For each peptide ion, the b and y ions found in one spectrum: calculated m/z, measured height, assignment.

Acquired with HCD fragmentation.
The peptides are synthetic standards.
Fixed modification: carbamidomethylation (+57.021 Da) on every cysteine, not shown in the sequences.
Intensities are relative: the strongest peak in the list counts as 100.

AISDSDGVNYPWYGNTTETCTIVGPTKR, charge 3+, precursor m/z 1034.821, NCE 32
MZ:175.119 | h:30 | ion:y1+
MZ:185.128 | h:44 | ion:b2+
MZ:272.160 | h:9 | ion:b3+
MZ:303.214 | h:6 | ion:y2+
MZ:385.748 | h:4 | ion:y7++
MZ:387.187 | h:8 | ion:b4+
MZ:501.314 | h:20 | ion:y4+
MZ:516.287 | h:4 | ion:y9++
MZ:558.336 | h:100 | ion:y5+
MZ:589.246 | h:7 | ion:b6+
MZ:646.268 | h:13 | ion:b7+
MZ:657.404 | h:52 | ion:y6+
MZ:745.336 | h:8 | ion:b8+
MZ:770.488 | h:17 | ion:y7+
MZ:817.912 | h:16 | ion:y15++
MZ:859.379 | h:4 | ion:b9+
MZ:871.536 | h:18 | ion:y8+
MZ:899.444 | h:17 | ion:y16++
MZ:992.483 | h:8 | ion:y17++
MZ:1022.443 | h:11 | ion:b10+
MZ:1031.567 | h:16 | ion:y9+
MZ:1041.010 | h:96 | ion:y18++
MZ:1122.541 | h:25 | ion:y19++
MZ:1132.614 | h:27 | ion:y10+
MZ:1179.563 | h:14 | ion:y20++
MZ:1261.657 | h:16 | ion:y11+
MZ:1362.705 | h:19 | ion:y12+
MZ:1463.752 | h:11 | ion:y13+
MZ:1577.795 | h:9 | ion:y14+
MZ:1634.817 | h:29 | ion:y15+
MZ:1797.880 | h:13 | ion:y16+

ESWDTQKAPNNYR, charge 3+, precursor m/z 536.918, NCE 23
MZ:175.119 | h:2 | ion:y1+
MZ:217.082 | h:12 | ion:b2+
MZ:226.616 | h:1 | ion:y3++
MZ:332.164 | h:57 | ion:y5++
MZ:338.182 | h:2 | ion:y2+
MZ:367.683 | h:7 | ion:y6++
MZ:403.161 | h:2 | ion:b3+
MZ:431.730 | h:28 | ion:y7++
MZ:438.198 | h:2 | ion:b7++
MZ:452.225 | h:5 | ion:y3+
MZ:473.717 | h:3 | ion:b8++
MZ:495.759 | h:28 | ion:y8++
MZ:518.188 | h:1 | ion:b4+
MZ:546.283 | h:76 | ion:y9++
MZ:566.268 | h:10 | ion:y4+
MZ:603.797 | h:100 | ion:y10++
MZ:619.236 | h:1 | ion:b5+
MZ:663.321 | h:85 | ion:y5+
MZ:696.836 | h:48 | ion:y11++
MZ:734.358 | h:10 | ion:y6+
MZ:740.352 | h:11 | ion:y12++
MZ:747.294 | h:1 | ion:b6+
MZ:862.453 | h:2 | ion:y7+
MZ:875.389 | h:1 | ion:b7+
MZ:946.427 | h:1 | ion:b8+
MZ:990.512 | h:1 | ion:y8+

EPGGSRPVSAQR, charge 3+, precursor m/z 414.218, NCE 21
MZ:175.119 | h:1 | ion:y1+
MZ:187.611 | h:1 | ion:y3++
MZ:227.103 | h:1 | ion:b2+
MZ:231.127 | h:2 | ion:y4++
MZ:303.178 | h:2 | ion:y2+
MZ:329.188 | h:3 | ion:y6++
MZ:374.215 | h:3 | ion:y3+
MZ:407.238 | h:5 | ion:y7++
MZ:450.754 | h:13 | ion:y8++
MZ:461.247 | h:11 | ion:y4+
MZ:479.265 | h:6 | ion:y9++
MZ:507.776 | h:100 | ion:y10++
MZ:556.302 | h:1 | ion:y11++
MZ:560.315 | h:1 | ion:y5+
MZ:657.368 | h:2 | ion:y6+

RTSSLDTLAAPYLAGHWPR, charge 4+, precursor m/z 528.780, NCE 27
MZ:175.119 | h:4 | ion:y1+
MZ:272.172 | h:9 | ion:y2+
MZ:330.669 | h:2 | ion:b6++
MZ:366.194 | h:18 | ion:y9+++
MZ:381.193 | h:10 | ion:b7++
MZ:389.873 | h:2 | ion:y10+++
MZ:418.730 | h:4 | ion:y7++
MZ:432.220 | h:13 | ion:b4+
MZ:437.735 | h:6 | ion:b8++
MZ:451.247 | h:5 | ion:y12+++
MZ:458.251 | h:8 | ion:y3+
MZ:473.254 | h:12 | ion:b9++
MZ:500.262 | h:9 | ion:y8++
MZ:508.772 | h:2 | ion:b10++
MZ:545.304 | h:17 | ion:b5+
MZ:548.788 | h:100 | ion:y9++
MZ:584.307 | h:51 | ion:y10++
MZ:595.310 | h:5 | ion:y4+
MZ:619.825 | h:97 | ion:y11++
MZ:652.331 | h:14 | ion:y5+
MZ:660.331 | h:36 | ion:b6+
MZ:676.367 | h:17 | ion:y12++
MZ:723.369 | h:19 | ion:y6+
MZ:726.891 | h:6 | ion:y13++
MZ:761.379 | h:53 | ion:b7+
MZ:784.404 | h:5 | ion:y14++
MZ:836.453 | h:10 | ion:y7+
MZ:874.463 | h:6 | ion:b8+
MZ:945.500 | h:5 | ion:b9+
MZ:999.516 | h:4 | ion:y8+
MZ:1096.569 | h:7 | ion:y9+

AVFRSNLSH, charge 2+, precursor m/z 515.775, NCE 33
MZ:156.077 | h:100 | ion:y1+
MZ:171.113 | h:5 | ion:b2+
MZ:243.109 | h:31 | ion:y2+
MZ:356.193 | h:3 | ion:y3+
MZ:430.722 | h:3 | ion:y7++
MZ:474.282 | h:4 | ion:b4+
MZ:480.257 | h:2 | ion:y8++
MZ:557.268 | h:3 | ion:y5+
MZ:561.314 | h:1 | ion:b5+
MZ:675.357 | h:19 | ion:b6+
MZ:713.369 | h:2 | ion:y6+
MZ:788.441 | h:21 | ion:b7+
MZ:860.437 | h:10 | ion:y7+
MZ:875.473 | h:48 | ion:b8+

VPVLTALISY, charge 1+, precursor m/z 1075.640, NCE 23
MZ:197.128 | h:1 | ion:b2+
MZ:269.113 | h:1 | ion:y2+
MZ:296.197 | h:1 | ion:b3+
MZ:382.197 | h:1 | ion:y3+
MZ:409.281 | h:4 | ion:b4+
MZ:495.281 | h:1 | ion:y4+
MZ:510.329 | h:8 | ion:b5+
MZ:581.366 | h:22 | ion:b6+
MZ:667.366 | h:3 | ion:y6+
MZ:694.450 | h:71 | ion:b7+
MZ:780.450 | h:3 | ion:y7+
MZ:807.534 | h:100 | ion:b8+
MZ:879.519 | h:1 | ion:y8+
MZ:894.566 | h:16 | ion:b9+
MZ:976.571 | h:1 | ion:y9+

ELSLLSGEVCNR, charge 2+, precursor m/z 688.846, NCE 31
MZ:175.119 | h:3 | ion:y1+
MZ:243.134 | h:11 | ion:b2+
MZ:289.162 | h:2 | ion:y2+
MZ:330.166 | h:14 | ion:b3+
MZ:411.182 | h:1 | ion:y7++
MZ:443.250 | h:8 | ion:b4+
MZ:449.193 | h:8 | ion:y3+
MZ:467.724 | h:2 | ion:y8++
MZ:548.261 | h:11 | ion:y4+
MZ:556.334 | h:1 | ion:b5+
MZ:567.782 | h:1 | ion:y10++
MZ:643.366 | h:1 | ion:b6+
MZ:677.304 | h:5 | ion:y5+
MZ:734.325 | h:37 | ion:y6+
MZ:821.357 | h:100 | ion:y7+
MZ:934.441 | h:50 | ion:y8+
MZ:1047.525 | h:11 | ion:y9+
MZ:1134.557 | h:20 | ion:y10+

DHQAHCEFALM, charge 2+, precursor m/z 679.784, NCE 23
MZ:150.058 | h:5 | ion:y1+
MZ:253.093 | h:4 | ion:b2+
MZ:263.142 | h:14 | ion:y2+
MZ:334.180 | h:2 | ion:y3+
MZ:375.143 | h:1 | ion:b6++
MZ:381.152 | h:1 | ion:b3+
MZ:439.664 | h:3 | ion:b7++
MZ:452.189 | h:1 | ion:b4+
MZ:481.248 | h:1 | ion:y4+
MZ:513.198 | h:20 | ion:b8++
MZ:548.717 | h:100 | ion:b9++
MZ:589.248 | h:2 | ion:b5+
MZ:605.259 | h:48 | ion:b10++
MZ:610.291 | h:1 | ion:y5+
MZ:622.271 | h:1 | ion:y10++
MZ:749.278 | h:1 | ion:b6+
MZ:770.321 | h:1 | ion:y6+
MZ:878.321 | h:3 | ion:b7+
MZ:907.380 | h:1 | ion:y7+
MZ:978.417 | h:1 | ion:y8+
MZ:1025.389 | h:4 | ion:b8+
MZ:1096.427 | h:15 | ion:b9+
MZ:1106.476 | h:1 | ion:y9+
MZ:1209.511 | h:2 | ion:b10+

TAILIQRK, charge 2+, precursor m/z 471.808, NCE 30
MZ:147.113 | h:2 | ion:y1+
MZ:173.092 | h:51 | ion:b2+
MZ:272.682 | h:3 | ion:y4++
MZ:286.176 | h:29 | ion:b3+
MZ:303.214 | h:5 | ion:y2+
MZ:329.224 | h:15 | ion:y5++
MZ:385.766 | h:40 | ion:y6++
MZ:399.260 | h:6 | ion:b4+
MZ:421.285 | h:12 | ion:y7++
MZ:431.272 | h:23 | ion:y3+
MZ:512.344 | h:1 | ion:b5+
MZ:544.357 | h:64 | ion:y4+
MZ:640.403 | h:5 | ion:b6+
MZ:657.441 | h:100 | ion:y5+
MZ:770.525 | h:48 | ion:y6+
MZ:796.504 | h:1 | ion:b7+
MZ:841.562 | h:5 | ion:y7+

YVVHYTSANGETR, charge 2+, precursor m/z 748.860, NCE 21
MZ:263.139 | h:20 | ion:b2+
MZ:276.167 | h:20 | ion:y2+
MZ:362.207 | h:7 | ion:b3+
MZ:499.266 | h:30 | ion:b4+
MZ:568.260 | h:100 | ion:y10++
MZ:576.274 | h:8 | ion:y5+
MZ:617.794 | h:82 | ion:y11++
MZ:647.311 | h:7 | ion:y6+
MZ:662.330 | h:29 | ion:b5+
MZ:734.343 | h:18 | ion:y7+
MZ:763.377 | h:11 | ion:b6+
MZ:835.390 | h:54 | ion:y8+
MZ:998.454 | h:47 | ion:y9+
MZ:1135.513 | h:20 | ion:y10+
MZ:1221.553 | h:6 | ion:b11+
MZ:1234.581 | h:7 | ion:y11+

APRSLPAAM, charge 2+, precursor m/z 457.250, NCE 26
MZ:150.058 | h:75 | ion:y1+
MZ:169.097 | h:4 | ion:b2+
MZ:221.095 | h:38 | ion:y2+
MZ:292.133 | h:1 | ion:y3+
MZ:311.687 | h:13 | ion:b6++
MZ:325.198 | h:1 | ion:b3+
MZ:347.206 | h:25 | ion:b7++
MZ:382.724 | h:49 | ion:b8++
MZ:389.185 | h:12 | ion:y4+
MZ:412.230 | h:1 | ion:b4+
MZ:421.731 | h:1 | ion:y8++
MZ:525.314 | h:23 | ion:b5+
MZ:589.301 | h:1 | ion:y6+
MZ:622.367 | h:3 | ion:b6+
MZ:693.404 | h:87 | ion:b7+
MZ:745.403 | h:1 | ion:y7+
MZ:764.441 | h:100 | ion:b8+
MZ:842.455 | h:1 | ion:y8+

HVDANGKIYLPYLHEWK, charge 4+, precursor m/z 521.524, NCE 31
MZ:147.113 | h:17 | ion:y1+
MZ:237.135 | h:51 | ion:b2+
MZ:300.150 | h:33 | ion:y4++
MZ:333.192 | h:47 | ion:y2+
MZ:352.162 | h:16 | ion:b3+
MZ:356.692 | h:11 | ion:y5++
MZ:361.683 | h:4 | ion:b7++
MZ:403.552 | h:1 | ion:b11+++
MZ:418.225 | h:42 | ion:b8++
MZ:423.199 | h:18 | ion:b4+
MZ:438.224 | h:1 | ion:y6++
MZ:462.235 | h:21 | ion:y3+
MZ:486.751 | h:100 | ion:y7++
MZ:497.278 | h:2 | ion:y11+++
MZ:499.756 | h:59 | ion:b9++
MZ:537.242 | h:22 | ion:b5+
MZ:543.293 | h:26 | ion:y8++
MZ:554.300 | h:1 | ion:y13+++
MZ:556.298 | h:76 | ion:b10++
MZ:577.979 | h:1 | ion:y14+++
MZ:584.302 | h:15 | ion:b15+++
MZ:594.263 | h:34 | ion:b6+
MZ:599.294 | h:74 | ion:y4+
MZ:604.825 | h:13 | ion:b11++
MZ:616.321 | h:6 | ion:y15+++
MZ:624.824 | h:7 | ion:y9++
MZ:649.344 | h:1 | ion:y16+++
MZ:681.366 | h:7 | ion:y10++
MZ:686.356 | h:23 | ion:b12++
MZ:712.378 | h:48 | ion:y5+
MZ:722.358 | h:27 | ion:b7+
MZ:742.898 | h:12 | ion:b13++
MZ:835.442 | h:8 | ion:b8+
MZ:875.441 | h:31 | ion:y6+
MZ:923.978 | h:2 | ion:y15++
MZ:972.494 | h:74 | ion:y7+
MZ:973.512 | h:43 | ion:y16++
MZ:998.505 | h:4 | ion:b9+
MZ:1085.578 | h:7 | ion:y8+
MZ:1111.589 | h:5 | ion:b10+
MZ:1248.641 | h:4 | ion:y9+

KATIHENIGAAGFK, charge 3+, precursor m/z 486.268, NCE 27
MZ:147.113 | h:26 | ion:y1+
MZ:200.139 | h:7 | ion:b2+
MZ:276.169 | h:27 | ion:b5++
MZ:294.181 | h:7 | ion:y2+
MZ:340.690 | h:22 | ion:b6++
MZ:351.203 | h:11 | ion:y3+
MZ:397.711 | h:39 | ion:b7++
MZ:414.271 | h:7 | ion:b4+
MZ:422.240 | h:15 | ion:y4+
MZ:453.738 | h:8 | ion:y9++
MZ:454.253 | h:32 | ion:b8++
MZ:493.277 | h:10 | ion:y5+
MZ:522.267 | h:33 | ion:y10++
MZ:550.298 | h:78 | ion:y6+
MZ:578.809 | h:9 | ion:y11++
MZ:582.312 | h:18 | ion:b12++
MZ:629.333 | h:43 | ion:y12++
MZ:655.846 | h:15 | ion:b13++
MZ:663.382 | h:20 | ion:y7+
MZ:664.852 | h:100 | ion:y13++
MZ:777.425 | h:32 | ion:y8+
MZ:794.416 | h:7 | ion:b7+
MZ:906.468 | h:18 | ion:y9+
MZ:907.500 | h:10 | ion:b8+

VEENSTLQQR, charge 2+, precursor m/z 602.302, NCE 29
MZ:175.119 | h:15 | ion:y1+
MZ:229.118 | h:91 | ion:b2+
MZ:303.178 | h:28 | ion:y2+
MZ:358.161 | h:16 | ion:b3+
MZ:366.704 | h:1 | ion:y6++
MZ:423.725 | h:2 | ion:y7++
MZ:431.236 | h:43 | ion:y3+
MZ:472.204 | h:5 | ion:b4+
MZ:488.246 | h:6 | ion:y8++
MZ:544.320 | h:45 | ion:y4+
MZ:552.768 | h:3 | ion:y9++
MZ:559.236 | h:2 | ion:b5+
MZ:645.368 | h:54 | ion:y5+
MZ:732.400 | h:62 | ion:y6+
MZ:846.443 | h:76 | ion:y7+
MZ:975.485 | h:100 | ion:y8+
MZ:1104.528 | h:19 | ion:y9+